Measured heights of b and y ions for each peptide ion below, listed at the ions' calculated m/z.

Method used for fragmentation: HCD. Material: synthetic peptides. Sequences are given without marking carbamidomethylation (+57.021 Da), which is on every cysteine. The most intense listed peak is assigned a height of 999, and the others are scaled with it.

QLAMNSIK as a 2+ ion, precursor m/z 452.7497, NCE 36
663.349,999 = y6; 147.113,799 = y1; 461.272,699 = y4; 592.312,657 = y5; 347.229,471 = y3
260.197,314 = y2; 776.433,86 = y7; 242.150,71 = b2; 313.187,57 = b3

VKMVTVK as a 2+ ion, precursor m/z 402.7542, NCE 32
577.338,999 = y5; 147.113,579 = y1; 347.229,480 = y3; 353.220,400 = y6^2; 705.433,380 = y6
246.181,310 = y2; 228.171,240 = b2; 446.297,240 = y4; 559.327,180 = b5; 359.211,70 = b3

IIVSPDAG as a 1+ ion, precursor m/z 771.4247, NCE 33
359.156,999 = y4; 227.175,450 = b2; 446.188,360 = y5; 326.244,140 = b3; 262.103,70 = y3
413.276,60 = b4; 545.257,20 = y6; 147.076,10 = y2; 625.356,10 = b6

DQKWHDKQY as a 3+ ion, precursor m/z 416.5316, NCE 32
182.081,999 = y1; 502.751,340 = y7^2; 372.188,320 = b3; 690.321,310 = y5; 244.093,290 = b2
695.326,270 = b5; 558.267,230 = b4; 553.262,200 = y4; 438.704,180 = y6^2; 438.235,170 = y3
310.140,160 = y2; 345.664,100 = y5^2; 469.728,100 = b7^2; 876.400,90 = y6; 405.680,70 = b6^2
810.353,70 = b6; 533.757,60 = b8^2

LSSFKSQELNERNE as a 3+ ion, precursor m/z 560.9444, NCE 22
740.855,999 = y12^2; 784.371,709 = y13^2; 201.123,589 = b2; 661.290,310 = y5; 454.230,120 = b8^2
547.247,110 = y4; 697.339,100 = y11^2; 907.452,90 = b8; 387.691,80 = y6^2; 510.772,70 = b9^2
623.805,70 = y10^2; 331.149,60 = y5^2; 418.204,60 = y3; 774.374,60 = y6; 148.060,40 = y1
767.386,40 = b13^2; 567.793,30 = b10^2; 262.103,20 = y2; 389.708,20 = b7^2; 903.417,20 = y7
1118.507,20 = y9; 559.757,10 = y9^2; 710.365,10 = b12^2; 778.409,10 = b7; 1020.536,10 = b9

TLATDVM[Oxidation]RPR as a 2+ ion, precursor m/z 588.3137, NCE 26
337.692,999 = y5^2; 215.139,310 = b2; 272.172,230 = y2; 481.248,200 = y8^2; 502.251,190 = b5
674.377,180 = y5; 286.176,140 = b3; 904.456,140 = b8; 961.488,100 = y8; 175.119,70 = y1
395.205,70 = y6^2; 445.729,70 = y7^2; 537.790,50 = y9^2; 428.273,40 = y3; 789.404,40 = y6
387.224,30 = b4; 890.451,30 = y7

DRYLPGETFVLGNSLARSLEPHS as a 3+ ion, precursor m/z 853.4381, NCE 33
1110.076,999 = b20^2; 340.162,500 = y3; 1096.575,230 = y10; 243.109,150 = y2; 932.447,140 = b8
1079.516,140 = b9; 548.283,110 = b4; 1178.584,110 = b10; 1045.555,100 = b19^2; 1267.639,90 = y12
466.727,80 = b8^2; 831.400,80 = b7; 1158.603,80 = b21^2; 589.796,70 = b10^2; 540.261,40 = b9^2
825.421,40 = y7; 896.458,40 = y8; 989.013,40 = b18^2; 1380.723,40 = y13; 469.204,30 = y4
634.323,30 = y12^2; 690.865,30 = y13^2; 775.386,30 = b14^2; 945.497,30 = b17^2; 1210.617,30 = y11
1291.668,30 = b11; 272.135,20 = b2; 416.203,20 = b7^2; 435.199,20 = b3; 605.812,20 = y11^2
646.338,20 = b11^2; 669.320,20 = y6; 1006.016,20 = y19^2; 1009.543,20 = y9; 1348.690,20 = b12

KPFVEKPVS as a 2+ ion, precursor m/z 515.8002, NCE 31
601.334,999 = b5; 451.753,847 = y8^2; 463.279,830 = b8^2; 902.498,779 = y8; 729.429,762 = b6
302.171,627 = y3; 805.445,627 = y7; 226.155,423 = b2; 658.377,406 = y6; 413.745,373 = b7^2
430.266,322 = y4; 472.292,305 = b4; 373.223,220 = b3; 559.309,220 = y5

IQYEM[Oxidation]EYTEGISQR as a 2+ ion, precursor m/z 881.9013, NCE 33
242.150,999 = b2; 790.405,669 = y7; 953.469,669 = y8; 390.210,649 = y3; 560.315,629 = y5
1082.511,480 = y9; 689.358,380 = y6; 1521.653,340 = y12; 175.119,300 = y1; 1229.547,260 = y10
1358.589,200 = y11; 405.213,140 = b3; 303.178,110 = y2; 503.294,60 = y4; 615.277,50 = y10^2

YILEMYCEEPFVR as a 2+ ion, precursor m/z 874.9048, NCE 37
518.309,999 = y4; 277.155,799 = b2; 1099.488,639 = y8; 1230.528,549 = y9; 936.424,500 = y7
175.119,400 = y1; 1472.655,380 = y11; 1359.571,370 = y10; 647.351,300 = y5; 776.394,250 = y6
390.239,140 = b3; 274.187,60 = y2; 421.256,20 = y3; 468.716,20 = y7^2